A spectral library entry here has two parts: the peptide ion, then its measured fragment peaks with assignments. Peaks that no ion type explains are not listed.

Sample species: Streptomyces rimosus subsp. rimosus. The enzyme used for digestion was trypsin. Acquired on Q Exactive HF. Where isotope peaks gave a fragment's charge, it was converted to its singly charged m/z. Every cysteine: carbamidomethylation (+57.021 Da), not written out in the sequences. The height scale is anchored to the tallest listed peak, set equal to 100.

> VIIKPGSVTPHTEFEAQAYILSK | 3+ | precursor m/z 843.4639
185.1653 41 a2
213.1602 64 b2
234.1453 26 y2
235.1192 8 int PH
242.1867 34 int IK
326.2444 10 b3
347.2297 24 y3
442.2315 10 int PGSVT
460.3145 12 y4
623.3786 8 y5
694.4191 8 y6
893.5122 11 y8
895.5657 8 b9
1022.5542 8 y9
1169.6216 15 y10
1298.6646 13 y11
1399.7122 20 y12
1536.7692 16 y13
1633.8239 45 y14
1706.9146 12 b16
1734.8741 9 y15
1834.9727 17 b17
1906.0085 26 b18
1977.9946 8 y18
2057.0354 37 y19-H2O
2069.0654 10 b19
2075.0471 100 y19
2185.1306 10 y20-H2O
2203.1409 25 y20
2316.2239 10 y21
Reliability: firm